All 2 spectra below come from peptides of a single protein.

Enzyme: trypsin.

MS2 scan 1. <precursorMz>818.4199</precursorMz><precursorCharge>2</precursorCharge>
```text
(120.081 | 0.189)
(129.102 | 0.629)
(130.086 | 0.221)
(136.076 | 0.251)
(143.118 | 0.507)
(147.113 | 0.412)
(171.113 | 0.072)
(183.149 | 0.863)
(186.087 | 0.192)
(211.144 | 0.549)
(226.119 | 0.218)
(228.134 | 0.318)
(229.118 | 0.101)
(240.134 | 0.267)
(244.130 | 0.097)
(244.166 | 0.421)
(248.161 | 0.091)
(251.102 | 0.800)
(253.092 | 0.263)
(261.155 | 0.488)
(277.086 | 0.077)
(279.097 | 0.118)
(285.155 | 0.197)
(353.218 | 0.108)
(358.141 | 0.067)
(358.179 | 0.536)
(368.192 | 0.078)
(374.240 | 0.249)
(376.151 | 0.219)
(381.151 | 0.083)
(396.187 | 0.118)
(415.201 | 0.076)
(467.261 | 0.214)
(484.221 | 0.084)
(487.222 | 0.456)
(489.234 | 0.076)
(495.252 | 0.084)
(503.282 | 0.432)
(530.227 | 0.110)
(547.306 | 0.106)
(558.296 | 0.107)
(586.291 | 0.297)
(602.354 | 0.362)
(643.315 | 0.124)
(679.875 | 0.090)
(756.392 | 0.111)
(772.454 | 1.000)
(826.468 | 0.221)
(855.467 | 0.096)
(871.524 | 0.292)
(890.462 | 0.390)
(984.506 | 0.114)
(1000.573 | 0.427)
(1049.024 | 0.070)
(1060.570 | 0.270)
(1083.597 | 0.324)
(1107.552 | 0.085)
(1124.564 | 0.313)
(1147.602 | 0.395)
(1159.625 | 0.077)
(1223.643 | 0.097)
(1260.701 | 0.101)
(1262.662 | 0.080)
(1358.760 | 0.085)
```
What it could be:
  DYPLM[+15.9949]EVGIVELNK | 0.99
Fragment annotation:
y1: 147.113
y2: 261.155
y3: 374.240
y4: 503.282
y5: 602.354
y7: 772.454
y8: 871.524
y9: 1000.573
y10: 1147.602
b2: 279.097
b3: 376.151
b4: 489.234
y1-H2O: 129.102
y1-NH3: 130.086
y2-NH3: 244.130
y10-CH4SO: 1083.597
b3-H2O: 358.141
a2: 251.102
int(PLM[+15.9949]): 358.179
int(PLM[+15.9949]E): 487.222
int(PLM[+15.9949]EV): 586.291
int(PLM[+15.9949]EVG): 643.315
Imm-Y: 136.076

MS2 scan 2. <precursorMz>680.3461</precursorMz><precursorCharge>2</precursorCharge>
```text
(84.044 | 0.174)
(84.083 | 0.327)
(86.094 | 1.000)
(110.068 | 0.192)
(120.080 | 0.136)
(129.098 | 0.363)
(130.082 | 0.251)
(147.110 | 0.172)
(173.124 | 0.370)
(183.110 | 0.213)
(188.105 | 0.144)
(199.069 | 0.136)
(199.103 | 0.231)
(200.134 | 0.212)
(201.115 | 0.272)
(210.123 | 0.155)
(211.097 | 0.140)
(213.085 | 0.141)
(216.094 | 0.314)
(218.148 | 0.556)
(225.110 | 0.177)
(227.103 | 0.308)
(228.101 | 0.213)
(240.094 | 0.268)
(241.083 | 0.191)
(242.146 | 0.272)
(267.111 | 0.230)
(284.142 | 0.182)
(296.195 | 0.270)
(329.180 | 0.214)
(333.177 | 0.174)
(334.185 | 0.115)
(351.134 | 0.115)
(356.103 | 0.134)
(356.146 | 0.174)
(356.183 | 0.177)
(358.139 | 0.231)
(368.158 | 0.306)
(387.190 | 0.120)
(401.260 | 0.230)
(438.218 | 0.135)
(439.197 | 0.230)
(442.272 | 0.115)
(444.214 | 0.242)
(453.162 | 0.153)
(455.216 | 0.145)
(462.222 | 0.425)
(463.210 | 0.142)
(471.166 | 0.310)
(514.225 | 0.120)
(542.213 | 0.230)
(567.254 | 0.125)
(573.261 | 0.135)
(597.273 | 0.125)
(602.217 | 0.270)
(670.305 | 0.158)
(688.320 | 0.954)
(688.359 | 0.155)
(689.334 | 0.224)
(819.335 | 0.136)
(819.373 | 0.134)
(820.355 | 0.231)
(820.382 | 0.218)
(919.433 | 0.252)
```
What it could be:
  LSIQVMPEEDAK | 0.99
Fragment annotation:
y1: 147.110
y2: 218.148
y3: 333.177
y4: 462.222
y6: 688.320
y7: 819.373
b2: 201.115
b4: 442.272
y1-NH3: 130.082
y4-H2O: 444.214
y5-H2O: 573.261
y6-H2O: 670.305
b2-H2O: 183.110
b3-H2O: 296.195
a2: 173.124
int(SIQ): 329.180
int(PEE): 356.146
int(MPE): 358.139
int(PEED): 471.166
int(PEEDA): 542.213
Imm-E-H2O: 84.044
Imm-K-NH3: 84.083
Imm-L/I: 86.094
y6 isotope: 689.334

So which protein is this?
Catalase (katA, P77872, Helicobacter pylori).

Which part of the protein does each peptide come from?
LSIQVMPEEDAK (260-271), DYPLMEVGIVELNK (288-301).

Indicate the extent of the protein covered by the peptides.
5% of the sequence (26 out of 505 residues).